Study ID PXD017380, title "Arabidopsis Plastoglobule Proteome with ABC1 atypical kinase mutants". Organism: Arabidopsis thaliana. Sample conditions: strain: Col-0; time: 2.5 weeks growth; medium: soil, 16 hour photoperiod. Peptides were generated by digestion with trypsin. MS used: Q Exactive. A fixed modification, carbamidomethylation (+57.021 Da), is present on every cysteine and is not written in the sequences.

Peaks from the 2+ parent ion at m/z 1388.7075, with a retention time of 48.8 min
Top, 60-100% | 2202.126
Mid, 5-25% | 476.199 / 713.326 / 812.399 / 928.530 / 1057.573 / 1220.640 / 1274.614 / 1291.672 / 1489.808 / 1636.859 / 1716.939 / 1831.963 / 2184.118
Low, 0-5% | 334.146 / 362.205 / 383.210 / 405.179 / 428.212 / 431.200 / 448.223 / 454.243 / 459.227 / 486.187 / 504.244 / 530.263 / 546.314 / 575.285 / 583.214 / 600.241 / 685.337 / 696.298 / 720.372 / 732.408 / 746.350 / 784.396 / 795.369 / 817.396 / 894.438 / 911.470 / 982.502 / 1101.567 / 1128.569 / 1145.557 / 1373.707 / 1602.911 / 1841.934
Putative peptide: AFADAVPSWDNIVVAYEPVWAIGTGK
ID confidence: 0.99
Other contenders: nothing close
Error: +3.5 ppm | Cleavages seen: 11 of 25 | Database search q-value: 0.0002 | Organism: Arabidopsis thaliana | Precursor neutral mass: 2775.400 Da
Annotation: 362.205 -> y4; 732.408 -> y7; 928.530 -> y9; 1057.573 -> y10; 1220.640 -> y11; 1291.672 -> y12; 1489.808 -> y14; 1716.939 -> y16; 1831.963 -> y17; 2202.126 -> y20; 1101.567 -> y20²⁺; 405.179 -> b4; 575.285 -> b6; 1373.707 -> y13-NH3; 2184.118 -> y20-H2O; 383.210 -> internal PVW; 600.241 -> internal PSWDN; 713.326 -> internal PSWDNI